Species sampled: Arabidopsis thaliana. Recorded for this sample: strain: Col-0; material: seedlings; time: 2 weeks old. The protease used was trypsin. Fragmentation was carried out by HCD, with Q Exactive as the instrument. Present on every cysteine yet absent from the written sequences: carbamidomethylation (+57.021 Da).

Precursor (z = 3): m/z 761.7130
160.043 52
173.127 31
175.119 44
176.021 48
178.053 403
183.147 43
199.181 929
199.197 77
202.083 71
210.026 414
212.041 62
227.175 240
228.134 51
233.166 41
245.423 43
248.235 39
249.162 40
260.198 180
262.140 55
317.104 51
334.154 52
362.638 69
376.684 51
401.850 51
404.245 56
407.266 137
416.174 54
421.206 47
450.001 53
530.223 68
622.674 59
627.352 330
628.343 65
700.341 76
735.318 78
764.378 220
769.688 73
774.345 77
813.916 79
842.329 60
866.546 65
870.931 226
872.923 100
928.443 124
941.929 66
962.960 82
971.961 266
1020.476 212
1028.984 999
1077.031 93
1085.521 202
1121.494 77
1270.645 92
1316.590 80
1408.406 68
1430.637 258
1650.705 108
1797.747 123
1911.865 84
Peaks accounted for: a2 at 199.18, internal NS at 202.08, b2 at 227.18, internal IN at 228.13, y2 at 260.20, y3 at 407.27, y5 at 627.35, y12(2+) at 700.34, y13(2+) at 764.38, y14(2+) at 813.92, y15(2+) at 870.93, y16(2+) at 928.44, y17-H2O(2+) at 962.96, y17(2+) at 971.96, y18-NH3(2+) at 1020.48, y18(2+) at 1028.98, y19(2+) at 1085.52, y11 at 1270.65
Plausible peptides:
  IINSDNVQEAARETDGYFIK: 99%
PTMs: none; Monoisotopic mass: 2282.1179 Da; Precursor error: -0.3 ppm; Share of listed intensity explained: 57%; Bonds covered: 12 of 19; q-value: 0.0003; Observed mass: 2282.117 Da